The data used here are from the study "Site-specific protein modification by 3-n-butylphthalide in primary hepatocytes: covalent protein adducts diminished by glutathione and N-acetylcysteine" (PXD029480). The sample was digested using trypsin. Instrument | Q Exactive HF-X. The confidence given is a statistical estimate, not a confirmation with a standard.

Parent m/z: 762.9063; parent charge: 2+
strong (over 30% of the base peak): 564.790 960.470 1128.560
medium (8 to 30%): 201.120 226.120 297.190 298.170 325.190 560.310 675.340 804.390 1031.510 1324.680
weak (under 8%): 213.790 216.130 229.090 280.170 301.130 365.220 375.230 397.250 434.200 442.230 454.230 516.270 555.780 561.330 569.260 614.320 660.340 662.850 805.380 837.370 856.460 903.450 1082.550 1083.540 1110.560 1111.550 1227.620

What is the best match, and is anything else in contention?
1) TVPVPAGVEDGQTVR (firm)

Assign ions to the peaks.
mz,ion
375.230,y3 +TVR
560.310,y5 +GQ
675.340,y6 +D
804.390,y7 +E
903.450,y8 +V
960.470,y9 +G
1031.510,y10 +A
1128.560,y11 +P
564.790,y11++
1227.620,y12 +V
614.320,y12++
1324.680,y13 +P
662.850,y13++
201.120,b2 +TV
397.250,b4 +PV
1110.560,y11-H2O
1111.550,y11-NH3
555.780,y11-H2O++
280.170,b3-H2O
226.120,internal PAG
365.220,internal PVPA
454.230,internal PAGVE